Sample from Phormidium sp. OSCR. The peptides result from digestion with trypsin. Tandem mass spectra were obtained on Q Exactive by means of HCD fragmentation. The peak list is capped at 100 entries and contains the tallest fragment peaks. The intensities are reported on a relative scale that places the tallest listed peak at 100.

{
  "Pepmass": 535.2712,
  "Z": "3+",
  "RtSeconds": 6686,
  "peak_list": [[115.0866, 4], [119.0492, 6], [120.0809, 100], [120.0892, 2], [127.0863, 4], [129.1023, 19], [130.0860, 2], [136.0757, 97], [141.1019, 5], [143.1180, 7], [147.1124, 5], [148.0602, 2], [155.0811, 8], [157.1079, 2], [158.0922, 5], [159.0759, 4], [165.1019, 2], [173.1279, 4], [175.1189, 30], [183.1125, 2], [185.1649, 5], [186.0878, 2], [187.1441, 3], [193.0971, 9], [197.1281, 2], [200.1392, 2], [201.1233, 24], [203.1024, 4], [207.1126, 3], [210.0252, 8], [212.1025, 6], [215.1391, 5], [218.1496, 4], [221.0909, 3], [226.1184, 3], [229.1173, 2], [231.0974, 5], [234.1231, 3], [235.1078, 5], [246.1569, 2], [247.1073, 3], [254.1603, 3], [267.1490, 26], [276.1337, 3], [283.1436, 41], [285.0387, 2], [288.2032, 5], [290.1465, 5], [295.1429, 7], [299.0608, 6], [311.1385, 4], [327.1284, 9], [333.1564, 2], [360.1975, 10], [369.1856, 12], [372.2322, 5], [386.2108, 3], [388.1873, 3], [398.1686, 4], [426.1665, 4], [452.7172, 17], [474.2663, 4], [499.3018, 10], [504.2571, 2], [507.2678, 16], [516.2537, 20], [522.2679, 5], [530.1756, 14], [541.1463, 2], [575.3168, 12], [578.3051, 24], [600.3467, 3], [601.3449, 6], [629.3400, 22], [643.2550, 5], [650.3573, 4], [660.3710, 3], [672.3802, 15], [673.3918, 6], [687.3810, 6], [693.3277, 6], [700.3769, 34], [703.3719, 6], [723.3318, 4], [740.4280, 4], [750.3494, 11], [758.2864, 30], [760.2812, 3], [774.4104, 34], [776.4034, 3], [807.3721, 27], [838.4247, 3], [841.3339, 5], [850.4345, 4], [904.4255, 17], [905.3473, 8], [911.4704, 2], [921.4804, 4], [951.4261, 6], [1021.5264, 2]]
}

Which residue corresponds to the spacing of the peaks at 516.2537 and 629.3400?
The gap comes to 113.0863. The residue that fits is leucine or isoleucine (L/I), residue mass 113.0841.

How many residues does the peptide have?
The peptide is 15 residues long.

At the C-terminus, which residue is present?
R (arginine).

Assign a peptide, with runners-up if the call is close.
RPDFIAPGGN(deam)AFGQR
Probability: 0.99

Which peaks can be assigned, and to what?
120.0809  imm(F)
700.3769  b6
175.1189  y1
807.3721  y8
578.3051  y5
629.3400  b5
516.2537  b4
452.7172  y9++
904.4255  y9
507.2678  y4
672.3802  a6
369.1856  b3
750.3494  y7
360.1975  y3
327.1284  internal PGGN(deam)
601.3449  a5
693.3277  y6
212.1025  internal PGG
158.0922  y1-NH3
398.1686  internal PGGN(deam)A
226.1184  internal APG
276.1337  internal AFG
254.1603  b2
333.1564  internal FGQ
911.4704  b9
157.1079  y1-H2O

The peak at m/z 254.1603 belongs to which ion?
That's b2 at m/z 254.1603, in other words the first 2 residues (RP), charge 1+.